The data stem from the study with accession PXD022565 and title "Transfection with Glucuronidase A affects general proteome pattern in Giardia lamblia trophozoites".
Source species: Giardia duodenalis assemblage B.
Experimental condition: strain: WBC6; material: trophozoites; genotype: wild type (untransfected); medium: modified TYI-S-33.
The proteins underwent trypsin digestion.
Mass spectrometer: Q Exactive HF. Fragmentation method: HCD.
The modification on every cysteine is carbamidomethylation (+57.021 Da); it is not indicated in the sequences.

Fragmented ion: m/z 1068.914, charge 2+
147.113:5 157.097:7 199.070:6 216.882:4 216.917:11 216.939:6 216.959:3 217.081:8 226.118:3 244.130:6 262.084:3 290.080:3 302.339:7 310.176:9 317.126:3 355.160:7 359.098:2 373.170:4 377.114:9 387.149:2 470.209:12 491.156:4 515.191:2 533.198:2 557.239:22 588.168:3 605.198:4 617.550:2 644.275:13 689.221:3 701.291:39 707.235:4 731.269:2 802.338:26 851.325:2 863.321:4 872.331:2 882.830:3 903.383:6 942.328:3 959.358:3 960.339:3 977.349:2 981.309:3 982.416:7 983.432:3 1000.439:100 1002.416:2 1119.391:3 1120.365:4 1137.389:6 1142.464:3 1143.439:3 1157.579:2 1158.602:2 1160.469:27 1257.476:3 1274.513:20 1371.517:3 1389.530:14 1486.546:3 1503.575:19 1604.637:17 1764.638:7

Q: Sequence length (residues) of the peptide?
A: Its length is 19 residues.

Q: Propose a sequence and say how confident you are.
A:
* GVSECTNDNCPTTGSSCYK	99%

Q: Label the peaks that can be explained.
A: 1000.439: y9 | 701.291: y6 | 1160.469: y10 | 802.338: y7 | 557.239: y4 | 1274.513: y11 | 1503.575: y13 | 1604.637: y14 | 1389.530: y12 | 644.275: y5 | 470.209: y3 | 377.114: internal SEC | 310.176: y2 | 217.081: internal SE | 1764.638: y15 | 157.097: b2 | 982.416: y9-H2O | 355.160: b4-H2O | 1137.389: b10 | 903.383: y8 | 199.070: internal SE-H2O | 244.130: b3 | 147.113: y1 | 491.156: internal CTND | 373.170: b4 | 1120.365: b10-NH3 | 863.321: b8 | 1257.476: y11-NH3 | 226.118: b3-H2O | 1143.439: y10-NH3 | 1486.546: y13-NH3 | 1119.391: b10-H2O | 1142.464: y10-H2O | 959.358: b9-H2O | 262.084: internal CT | 1371.517: y12-H2O | 960.339: b9-NH3 | 290.080: internal EC | 882.830: y15^2 | 515.191: b5-H2O | 731.269: b7-NH3 | 977.349: b9 | 359.098: internal SEC-H2O | 533.198: b5

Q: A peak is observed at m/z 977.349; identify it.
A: The peak at m/z 977.349 is b9: the first 9 residues (GVSECTNDN), charge 1+.

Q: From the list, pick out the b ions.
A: b2, b3, b4, b5, b8, b9 and b10.

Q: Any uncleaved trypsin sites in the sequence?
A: Missed cleavages: none.